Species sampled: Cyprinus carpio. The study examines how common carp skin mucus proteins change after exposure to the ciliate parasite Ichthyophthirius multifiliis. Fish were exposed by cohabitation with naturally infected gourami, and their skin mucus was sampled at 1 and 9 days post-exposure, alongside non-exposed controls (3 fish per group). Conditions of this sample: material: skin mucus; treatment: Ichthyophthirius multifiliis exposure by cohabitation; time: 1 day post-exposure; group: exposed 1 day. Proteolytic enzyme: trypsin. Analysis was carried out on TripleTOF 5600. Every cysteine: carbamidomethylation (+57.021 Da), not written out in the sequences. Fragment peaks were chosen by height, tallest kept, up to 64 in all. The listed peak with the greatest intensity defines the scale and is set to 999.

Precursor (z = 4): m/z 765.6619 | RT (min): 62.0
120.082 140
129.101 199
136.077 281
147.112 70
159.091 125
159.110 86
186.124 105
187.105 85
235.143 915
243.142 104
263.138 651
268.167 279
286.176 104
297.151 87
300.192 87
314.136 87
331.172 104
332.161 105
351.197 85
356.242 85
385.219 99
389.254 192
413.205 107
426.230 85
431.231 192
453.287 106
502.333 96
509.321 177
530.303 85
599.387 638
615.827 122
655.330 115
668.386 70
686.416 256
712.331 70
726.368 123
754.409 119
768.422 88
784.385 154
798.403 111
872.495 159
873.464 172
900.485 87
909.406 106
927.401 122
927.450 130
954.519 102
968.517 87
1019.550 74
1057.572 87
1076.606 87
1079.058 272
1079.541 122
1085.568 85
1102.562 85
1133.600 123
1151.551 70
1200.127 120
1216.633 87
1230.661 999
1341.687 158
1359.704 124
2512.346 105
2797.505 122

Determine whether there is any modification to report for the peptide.
Negative.

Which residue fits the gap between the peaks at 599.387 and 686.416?
The separation is 87.029, consistent with serine (S) at residue mass 87.032.

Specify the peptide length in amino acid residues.
30 residues.

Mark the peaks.
imm(F) 120.082, y(1)-H2O+ 129.101, imm(Y) 136.077, y(1)+ 147.112, imm(W) 159.091, internal-GK 186.124, internal-VS 187.105, a(2)+ 235.143, b(2)+ 263.138, internal-PLG 268.167, internal-VVS 286.176, y(6)++ 300.192, internal-PTD 314.136, y(4)+ 389.254, internal-PTDV 413.205, b(4)-H2O+ 431.231, y(5)+ 502.333, b(5)-H2O+ 530.303, y(6)+ 599.387, y(12)++ 615.827, y(7)+ 686.416, y(8)+ 872.495, y(9)+ 1019.550, y(10)+ 1076.606, y(21)++ 1079.058, b(22)-H2O++ 1085.568, y(11)+ 1133.600, y(24)++ 1200.127, b(12)+ 1216.633, y(12)+ 1230.661, y(13)-H2O+ 1341.687, y(13)+ 1359.704, y(25)+ 2512.346, y(28)+ 2797.505

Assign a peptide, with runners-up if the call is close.
1. YVVSVLGGKPTDVAEGKEPGGFWSPLGGKK (high, 99%)

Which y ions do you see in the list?
y1, y4, y5, y6, y7, y8, y9, y10, y11, y12, y13, y21, y24, y25 and y28.